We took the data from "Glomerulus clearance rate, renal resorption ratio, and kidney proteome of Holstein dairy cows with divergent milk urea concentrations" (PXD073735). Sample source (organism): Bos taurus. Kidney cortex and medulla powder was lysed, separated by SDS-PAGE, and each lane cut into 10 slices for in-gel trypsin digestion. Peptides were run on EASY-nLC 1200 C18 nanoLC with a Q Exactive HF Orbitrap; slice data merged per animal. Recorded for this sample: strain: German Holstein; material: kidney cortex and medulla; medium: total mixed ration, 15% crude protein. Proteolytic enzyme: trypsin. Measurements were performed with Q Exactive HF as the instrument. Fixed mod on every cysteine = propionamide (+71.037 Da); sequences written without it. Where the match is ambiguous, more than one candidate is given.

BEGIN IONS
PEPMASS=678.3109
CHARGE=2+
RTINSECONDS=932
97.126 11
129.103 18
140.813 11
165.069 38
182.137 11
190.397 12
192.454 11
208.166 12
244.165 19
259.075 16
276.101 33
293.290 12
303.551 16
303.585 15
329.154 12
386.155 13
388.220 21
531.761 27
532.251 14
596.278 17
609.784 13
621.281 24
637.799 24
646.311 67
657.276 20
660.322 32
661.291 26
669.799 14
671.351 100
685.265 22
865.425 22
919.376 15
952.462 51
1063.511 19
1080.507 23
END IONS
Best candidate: M[+15.9949]QQSGHPWSGPK, 99%
Modifications: oxidation on M1; Theoretical neutral mass: 1354.6088 Da; Cleavages seen: 6 of 11; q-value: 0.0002; From protein: Peroxisomal bifunctional enzyme (EHHADH, A0AAA9SND8); Residues: 351-362; Measured neutral mass: 1354.607 Da; Residues the ladder does not order: M1-Q2, G5-H6, P7-W8, S9-G10, P11-K12
Peak assignments:
mz,ion
244.165,y2
388.220,y4
671.351,y6
865.425,y8
952.462,y9
1080.507,y10
276.101,b2
685.265,b6
129.103,y1-H2O
531.761,y10-H2O++
532.251,y10-NH3++
596.278,y11-NH3++
259.075,b2-NH3
386.155,b3-H2O
657.276,a6
646.311,precursor-CH4SO++
669.799,precursor-NH3++